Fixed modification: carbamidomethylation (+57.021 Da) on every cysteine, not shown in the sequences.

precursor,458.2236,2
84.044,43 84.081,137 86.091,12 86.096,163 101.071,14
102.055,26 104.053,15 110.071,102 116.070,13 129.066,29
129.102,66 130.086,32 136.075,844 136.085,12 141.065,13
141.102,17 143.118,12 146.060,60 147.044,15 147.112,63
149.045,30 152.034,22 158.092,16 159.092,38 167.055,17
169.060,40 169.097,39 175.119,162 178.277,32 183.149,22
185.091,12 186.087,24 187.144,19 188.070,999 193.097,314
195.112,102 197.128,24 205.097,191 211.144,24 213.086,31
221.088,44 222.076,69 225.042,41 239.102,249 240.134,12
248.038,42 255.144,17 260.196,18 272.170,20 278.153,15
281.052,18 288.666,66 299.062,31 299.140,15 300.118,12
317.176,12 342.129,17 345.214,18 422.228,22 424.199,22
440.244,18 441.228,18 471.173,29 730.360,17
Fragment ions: none
Sequences that fit: unknown
Observed mass: 914.433 Da

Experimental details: The sample is from Homo sapiens. Sample conditions: material: conditioned medium; strain: leader subpopulation. The digesting enzyme was trypsin. Which instrument and fragmentation? Thermo Orbitrap Fusion Lumos Tribrid and HCD.